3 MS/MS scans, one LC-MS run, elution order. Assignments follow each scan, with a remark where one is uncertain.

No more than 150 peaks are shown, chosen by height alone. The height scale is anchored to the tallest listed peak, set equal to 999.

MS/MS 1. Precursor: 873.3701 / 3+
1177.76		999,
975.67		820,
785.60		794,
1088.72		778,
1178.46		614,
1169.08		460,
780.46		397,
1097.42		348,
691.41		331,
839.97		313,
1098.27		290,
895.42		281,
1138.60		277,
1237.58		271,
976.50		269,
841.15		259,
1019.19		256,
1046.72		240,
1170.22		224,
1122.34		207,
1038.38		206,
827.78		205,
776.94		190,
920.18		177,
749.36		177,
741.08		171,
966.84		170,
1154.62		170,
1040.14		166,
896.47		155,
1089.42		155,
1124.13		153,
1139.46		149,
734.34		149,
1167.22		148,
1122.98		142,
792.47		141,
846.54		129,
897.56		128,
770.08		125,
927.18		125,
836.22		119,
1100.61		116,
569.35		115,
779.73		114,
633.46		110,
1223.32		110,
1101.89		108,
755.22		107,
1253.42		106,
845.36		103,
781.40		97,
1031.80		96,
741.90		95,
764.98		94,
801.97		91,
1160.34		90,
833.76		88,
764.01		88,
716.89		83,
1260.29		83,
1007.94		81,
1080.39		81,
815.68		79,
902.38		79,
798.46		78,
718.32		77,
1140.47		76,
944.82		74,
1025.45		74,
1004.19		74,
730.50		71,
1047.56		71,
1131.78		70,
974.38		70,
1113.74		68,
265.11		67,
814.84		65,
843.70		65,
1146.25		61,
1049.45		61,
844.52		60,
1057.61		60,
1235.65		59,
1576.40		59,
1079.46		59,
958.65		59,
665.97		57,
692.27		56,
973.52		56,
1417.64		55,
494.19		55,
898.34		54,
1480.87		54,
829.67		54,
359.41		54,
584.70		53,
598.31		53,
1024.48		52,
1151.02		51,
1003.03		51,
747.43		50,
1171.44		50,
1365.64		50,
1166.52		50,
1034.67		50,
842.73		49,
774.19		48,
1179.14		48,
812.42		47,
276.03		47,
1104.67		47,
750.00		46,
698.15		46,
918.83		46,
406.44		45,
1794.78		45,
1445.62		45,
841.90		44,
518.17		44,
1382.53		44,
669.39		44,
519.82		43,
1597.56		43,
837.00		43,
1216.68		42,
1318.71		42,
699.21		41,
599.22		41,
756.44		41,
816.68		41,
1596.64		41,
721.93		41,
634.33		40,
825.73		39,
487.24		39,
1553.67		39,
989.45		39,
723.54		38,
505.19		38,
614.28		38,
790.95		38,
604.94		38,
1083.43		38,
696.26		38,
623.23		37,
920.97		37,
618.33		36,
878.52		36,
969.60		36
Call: TYC[Carbamidomethyl]S[Formyl]EPEKVDKDNEDFQESNR
Probability correct: 0.85
Alternative assignments: none of these (0.15)
Chemical formula: C107H160N30O45S | Mass error: +0.4 ppm | Matched intensity: 39% | Backbone bonds with an ion: 14 of 20 | Neutral mass: 2617.088 Da | Stretches of unproven order: E7-D10, E14-D15, S19-R21
Annotation:
265.11: b2
633.46: y5
634.33: y5 13C
669.39: b5
691.41: y11++
741.08: b12++
780.46: y6
781.40: y6 13C
785.60: y19+++
839.97: y20+++
895.42: b7 or y7
920.18: b15++
927.18: y15++
975.67: y16++
1024.48: y8
1040.14: y17++
1057.61: b17++
1088.72: y18-H2O++
1097.42: y18++
1122.34: b18++
1138.60: y9
1139.46: y9 13C
1177.76: y19++
1237.58: b10
1365.64: b11

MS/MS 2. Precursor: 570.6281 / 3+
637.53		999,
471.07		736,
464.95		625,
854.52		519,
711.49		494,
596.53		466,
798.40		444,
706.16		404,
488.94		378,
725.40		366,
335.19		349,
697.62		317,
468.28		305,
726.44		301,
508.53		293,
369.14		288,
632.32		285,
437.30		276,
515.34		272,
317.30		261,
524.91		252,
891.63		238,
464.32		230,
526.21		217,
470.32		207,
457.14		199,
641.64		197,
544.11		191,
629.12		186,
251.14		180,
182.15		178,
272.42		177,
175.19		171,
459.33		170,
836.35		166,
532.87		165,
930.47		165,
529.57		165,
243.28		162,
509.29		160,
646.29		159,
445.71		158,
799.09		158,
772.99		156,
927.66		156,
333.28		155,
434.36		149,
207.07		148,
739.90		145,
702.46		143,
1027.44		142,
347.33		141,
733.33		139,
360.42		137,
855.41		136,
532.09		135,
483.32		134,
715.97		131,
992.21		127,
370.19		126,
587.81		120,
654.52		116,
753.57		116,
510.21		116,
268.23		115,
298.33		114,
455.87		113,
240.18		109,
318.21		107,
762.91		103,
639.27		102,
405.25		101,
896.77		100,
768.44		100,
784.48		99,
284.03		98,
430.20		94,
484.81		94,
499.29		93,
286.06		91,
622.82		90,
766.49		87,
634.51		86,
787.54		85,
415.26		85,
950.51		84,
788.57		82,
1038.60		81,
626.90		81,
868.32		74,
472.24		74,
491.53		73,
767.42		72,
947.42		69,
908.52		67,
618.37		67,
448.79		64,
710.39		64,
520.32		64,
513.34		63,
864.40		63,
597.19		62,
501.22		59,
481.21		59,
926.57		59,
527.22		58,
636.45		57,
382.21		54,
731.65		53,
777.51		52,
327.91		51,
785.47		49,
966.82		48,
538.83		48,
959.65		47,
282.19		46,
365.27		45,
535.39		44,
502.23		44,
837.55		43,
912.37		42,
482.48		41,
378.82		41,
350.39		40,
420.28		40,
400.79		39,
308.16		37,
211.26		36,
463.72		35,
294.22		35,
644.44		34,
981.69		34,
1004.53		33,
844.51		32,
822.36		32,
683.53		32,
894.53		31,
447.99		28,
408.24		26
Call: N[Deamidated]AIHTFVQSGSHLAAR
Probability correct: 0.95
Chemical formula: C74H116N24O23 | Mass error: -1.2 ppm | Matched intensity: 27% | Backbone bonds with an ion: 11 of 15 | Neutral mass: 1708.862 Da | Stretches of unproven order: N1-I3, T5-F6, S11-H12
Annotation:
175.19: y1
282.19: b3-H2O
317.30: y3
420.28: b4-NH3
430.20: y4
437.30: b4
457.14: b8++
471.07: y13+++
488.94: b14+++
513.34: y10++
636.45: y6-H2O
637.53: y12++
654.52: y6
697.62: b13++
706.16: y13++
711.49: y7
766.49: b7-H2O
768.44: b15++
784.48: b7
785.47: b7 13C
798.40: y8 or y15++
926.57: y9

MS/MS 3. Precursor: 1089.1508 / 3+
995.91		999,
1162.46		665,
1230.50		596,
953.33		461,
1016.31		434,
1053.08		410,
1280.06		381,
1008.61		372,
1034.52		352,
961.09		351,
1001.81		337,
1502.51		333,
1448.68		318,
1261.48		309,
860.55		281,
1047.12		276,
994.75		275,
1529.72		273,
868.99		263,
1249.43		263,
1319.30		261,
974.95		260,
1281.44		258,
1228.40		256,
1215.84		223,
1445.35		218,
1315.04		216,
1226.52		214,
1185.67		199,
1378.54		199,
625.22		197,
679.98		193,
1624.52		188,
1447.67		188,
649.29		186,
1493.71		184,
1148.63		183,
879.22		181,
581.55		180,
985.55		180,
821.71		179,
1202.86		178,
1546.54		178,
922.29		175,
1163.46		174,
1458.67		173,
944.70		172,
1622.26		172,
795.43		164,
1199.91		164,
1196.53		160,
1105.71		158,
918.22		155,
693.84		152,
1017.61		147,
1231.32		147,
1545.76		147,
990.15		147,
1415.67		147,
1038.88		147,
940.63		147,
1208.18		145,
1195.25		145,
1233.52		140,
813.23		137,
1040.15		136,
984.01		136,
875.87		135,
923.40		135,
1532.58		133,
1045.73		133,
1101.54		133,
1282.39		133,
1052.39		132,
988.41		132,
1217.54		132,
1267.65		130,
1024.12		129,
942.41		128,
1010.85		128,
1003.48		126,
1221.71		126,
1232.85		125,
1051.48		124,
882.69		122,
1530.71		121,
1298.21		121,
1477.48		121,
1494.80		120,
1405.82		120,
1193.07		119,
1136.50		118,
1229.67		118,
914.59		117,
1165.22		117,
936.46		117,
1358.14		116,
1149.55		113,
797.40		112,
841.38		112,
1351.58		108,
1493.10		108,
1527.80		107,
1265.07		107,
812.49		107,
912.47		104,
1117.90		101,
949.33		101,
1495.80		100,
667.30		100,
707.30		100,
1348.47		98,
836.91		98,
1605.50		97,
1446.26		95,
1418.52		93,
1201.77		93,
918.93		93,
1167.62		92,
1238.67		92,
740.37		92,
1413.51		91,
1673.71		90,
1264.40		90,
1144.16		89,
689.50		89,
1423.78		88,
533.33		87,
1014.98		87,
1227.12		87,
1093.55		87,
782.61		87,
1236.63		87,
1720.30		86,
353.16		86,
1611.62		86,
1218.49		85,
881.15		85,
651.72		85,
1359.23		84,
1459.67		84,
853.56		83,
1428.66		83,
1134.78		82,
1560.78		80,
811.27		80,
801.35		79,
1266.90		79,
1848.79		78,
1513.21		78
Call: VYPGEQYTYMLLATEEQSPGEGDGN[Deamidated]C[Carbamidomethyl]VTR
Probability correct: 0.40
Alternative assignments: none of these (0.60)
Neutral mass: 3264.431 Da
Annotation:
707.30: y6
868.99: y16++
879.22: y8
961.09: y18++
1008.61: y9 or y19-H2O++
1017.61: y19++
1101.54: b9
1162.46: y11
1163.46: y11 13C
1249.43: y12
1280.06: b23++
1458.67: b12
1459.67: b12 13C
1502.51: y27++
1529.72: b13
1530.71: b13 13C

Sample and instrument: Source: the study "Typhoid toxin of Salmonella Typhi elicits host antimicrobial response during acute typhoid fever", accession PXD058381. Sample: Homo sapiens. Sample details: material: blood plasma, immunodepleted of 14 abundant proteins. The digest was prepared with trypsin. Tandem mass spectra were obtained on LTQ Orbitrap Elite by means of CID fragmentation. The fragment scans are low resolution (about ±0.5 m/z).